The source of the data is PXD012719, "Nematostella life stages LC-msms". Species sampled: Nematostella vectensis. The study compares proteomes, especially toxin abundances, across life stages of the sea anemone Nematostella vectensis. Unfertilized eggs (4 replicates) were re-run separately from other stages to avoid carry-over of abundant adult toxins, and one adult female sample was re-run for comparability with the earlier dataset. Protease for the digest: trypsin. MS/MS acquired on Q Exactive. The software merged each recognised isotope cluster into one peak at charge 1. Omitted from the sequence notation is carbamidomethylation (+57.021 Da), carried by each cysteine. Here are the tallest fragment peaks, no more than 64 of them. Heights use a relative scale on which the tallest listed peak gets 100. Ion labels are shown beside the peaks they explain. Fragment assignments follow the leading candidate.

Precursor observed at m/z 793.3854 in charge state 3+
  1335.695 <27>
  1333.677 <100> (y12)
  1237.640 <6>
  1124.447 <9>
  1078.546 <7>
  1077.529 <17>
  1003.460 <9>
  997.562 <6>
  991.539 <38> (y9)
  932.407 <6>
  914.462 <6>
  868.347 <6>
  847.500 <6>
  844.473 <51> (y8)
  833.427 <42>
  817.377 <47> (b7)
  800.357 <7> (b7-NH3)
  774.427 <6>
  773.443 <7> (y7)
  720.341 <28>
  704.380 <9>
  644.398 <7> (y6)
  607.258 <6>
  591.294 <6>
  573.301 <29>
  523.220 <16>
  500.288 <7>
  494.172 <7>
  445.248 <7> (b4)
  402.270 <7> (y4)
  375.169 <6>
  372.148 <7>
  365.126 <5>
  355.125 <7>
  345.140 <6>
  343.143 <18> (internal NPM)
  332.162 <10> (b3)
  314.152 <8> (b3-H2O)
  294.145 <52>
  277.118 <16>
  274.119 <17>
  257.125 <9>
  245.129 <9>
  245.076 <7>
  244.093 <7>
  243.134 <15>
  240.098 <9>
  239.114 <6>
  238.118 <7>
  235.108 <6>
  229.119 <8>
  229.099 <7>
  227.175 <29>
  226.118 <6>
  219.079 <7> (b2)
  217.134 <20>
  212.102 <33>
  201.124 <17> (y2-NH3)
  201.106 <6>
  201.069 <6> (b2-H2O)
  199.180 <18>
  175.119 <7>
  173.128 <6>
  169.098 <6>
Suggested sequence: MSIIEENPMPNMFAELEAIAK, 99%
Modifications: none
Formula: C104H168N24O33S3
Theoretical neutral mass: 2377.1368 Da
Mass error: -1.0 ppm
Bond coverage: 10 of 20
Protein: Dual OB-containing domain-containing protein (NEMVEDRAFT_v1g245911, A7SKQ0)
Protein's organism: Nematostella vectensis